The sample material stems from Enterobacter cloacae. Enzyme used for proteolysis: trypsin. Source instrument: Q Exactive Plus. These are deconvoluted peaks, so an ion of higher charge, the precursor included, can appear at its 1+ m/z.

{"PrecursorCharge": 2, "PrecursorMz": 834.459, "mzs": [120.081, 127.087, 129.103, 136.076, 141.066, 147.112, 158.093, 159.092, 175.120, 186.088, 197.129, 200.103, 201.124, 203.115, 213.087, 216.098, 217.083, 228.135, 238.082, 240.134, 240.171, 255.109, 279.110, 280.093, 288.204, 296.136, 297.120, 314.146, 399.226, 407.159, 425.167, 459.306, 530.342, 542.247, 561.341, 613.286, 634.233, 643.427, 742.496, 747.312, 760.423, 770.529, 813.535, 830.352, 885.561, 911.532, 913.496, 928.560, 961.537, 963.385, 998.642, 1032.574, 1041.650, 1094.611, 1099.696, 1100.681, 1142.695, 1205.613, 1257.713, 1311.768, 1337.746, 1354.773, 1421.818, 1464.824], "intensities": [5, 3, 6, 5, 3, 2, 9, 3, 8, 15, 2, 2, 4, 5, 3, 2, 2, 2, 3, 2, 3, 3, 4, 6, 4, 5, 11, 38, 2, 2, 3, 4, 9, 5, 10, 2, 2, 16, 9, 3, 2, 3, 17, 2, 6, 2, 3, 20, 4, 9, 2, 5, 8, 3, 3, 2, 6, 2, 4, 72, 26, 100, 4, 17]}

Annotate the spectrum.
158.093 a2+
175.120 y1+
186.088 b2+
200.103 internal AQ
213.087 internal PD
217.083 internal DT
288.204 y2+
296.136 b3-H2O+
297.120 b3-NH3+
314.146 b3+
399.226 internal LDAV
459.306 y3+
530.342 y4+
542.247 internal PDTLD
613.286 internal PDTLDA
643.427 y5+
742.496 y6+
813.535 y7+
911.532 y8-NH3+
928.560 y8+
1041.650 y9+
1142.695 y10+
1257.713 y11+
1337.746 y12-NH3+
1354.773 y12+
1464.824 y13-H2O+

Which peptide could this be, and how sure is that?
NAQPDTLDAVLAK[Carbamyl]LR
Estimated probability: 90%
Runners-up: n/a